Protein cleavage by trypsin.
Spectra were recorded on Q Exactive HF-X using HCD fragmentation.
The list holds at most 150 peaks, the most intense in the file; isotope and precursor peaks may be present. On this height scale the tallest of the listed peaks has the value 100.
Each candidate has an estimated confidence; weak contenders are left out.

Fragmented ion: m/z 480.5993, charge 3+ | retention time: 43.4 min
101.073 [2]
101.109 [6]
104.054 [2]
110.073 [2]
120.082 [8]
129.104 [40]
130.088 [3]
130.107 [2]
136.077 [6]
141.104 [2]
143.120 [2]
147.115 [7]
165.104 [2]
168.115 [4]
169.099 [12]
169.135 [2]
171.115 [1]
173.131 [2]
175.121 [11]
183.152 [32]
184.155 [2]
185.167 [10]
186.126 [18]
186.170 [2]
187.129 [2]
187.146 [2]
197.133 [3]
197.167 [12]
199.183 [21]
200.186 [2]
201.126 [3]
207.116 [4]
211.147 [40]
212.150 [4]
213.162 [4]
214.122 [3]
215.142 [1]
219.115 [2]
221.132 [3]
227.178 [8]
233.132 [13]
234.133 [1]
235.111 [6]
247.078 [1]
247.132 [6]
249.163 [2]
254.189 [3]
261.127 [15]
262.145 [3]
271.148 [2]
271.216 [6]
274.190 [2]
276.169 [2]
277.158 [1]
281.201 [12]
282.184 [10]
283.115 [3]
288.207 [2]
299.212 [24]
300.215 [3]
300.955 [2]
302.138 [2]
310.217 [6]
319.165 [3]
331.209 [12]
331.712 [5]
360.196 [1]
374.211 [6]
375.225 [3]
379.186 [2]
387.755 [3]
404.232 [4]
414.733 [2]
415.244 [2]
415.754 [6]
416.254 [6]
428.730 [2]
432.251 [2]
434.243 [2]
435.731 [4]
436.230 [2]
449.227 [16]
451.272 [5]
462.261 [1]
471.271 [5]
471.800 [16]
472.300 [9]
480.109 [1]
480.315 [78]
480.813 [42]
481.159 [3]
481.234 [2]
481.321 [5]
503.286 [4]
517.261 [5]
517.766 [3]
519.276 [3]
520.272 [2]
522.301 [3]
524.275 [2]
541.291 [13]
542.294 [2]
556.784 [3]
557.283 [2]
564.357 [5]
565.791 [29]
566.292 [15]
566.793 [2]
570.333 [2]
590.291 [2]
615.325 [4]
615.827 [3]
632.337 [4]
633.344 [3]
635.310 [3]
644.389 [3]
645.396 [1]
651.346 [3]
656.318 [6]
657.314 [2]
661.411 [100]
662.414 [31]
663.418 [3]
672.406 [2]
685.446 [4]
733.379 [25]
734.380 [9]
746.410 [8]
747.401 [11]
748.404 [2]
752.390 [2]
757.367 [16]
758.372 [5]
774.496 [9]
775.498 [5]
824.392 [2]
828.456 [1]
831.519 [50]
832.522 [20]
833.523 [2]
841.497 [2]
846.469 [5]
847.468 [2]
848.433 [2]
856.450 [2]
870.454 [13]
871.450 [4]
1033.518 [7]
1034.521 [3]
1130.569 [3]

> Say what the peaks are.
101.073 (immonium Q); 110.073 (immonium H); 136.077 (immonium Y); 175.121 (y1); 183.152 (a2); 184.155 (a2 13C); 211.147 (b2); 212.150 (b2 13C); 262.145 (y4-H2O²⁺); 271.148 (y4²⁺); 276.169 (y2); 310.217 (b3); 360.196 (internal VPY); 374.211 (internal PYI); 379.186 (y6²⁺); 404.232 (y3); 435.731 (y7²⁺); 436.230 (y7²⁺ 13C); 517.261 (y8²⁺); 517.766 (y8²⁺ 13C); 541.291 (y4); 542.294 (y4 13C); 556.784 (y9-H2O²⁺); 557.283 (y9-H2O²⁺ 13C); 565.791 (y9²⁺); 566.292 (y9²⁺ 13C); 566.793 (y9²⁺ 13C2); 570.333 (b5); 590.291 (internal PYITD); 615.325 (y10²⁺); 615.827 (y10²⁺ 13C); 656.318 (y5); 757.367 (y6); 758.372 (y6 13C); 870.454 (y7); 871.450 (y7 13C); 1033.518 (y8); 1034.521 (y8 13C); 1130.569 (y9)

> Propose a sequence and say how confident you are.
PLVPYITDHQTR
Certainty: confident

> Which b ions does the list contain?
b2, b3 and b5.

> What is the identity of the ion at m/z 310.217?
m/z 310.217 is b3: the first 3 residues (PLV), charge 1+.

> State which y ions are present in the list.
y1, y2, y3, y4, y5, y6, y7, y8, y9 and y10.

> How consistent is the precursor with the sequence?
The error is +13.3 ppm, given a calculated m/z of 480.5929.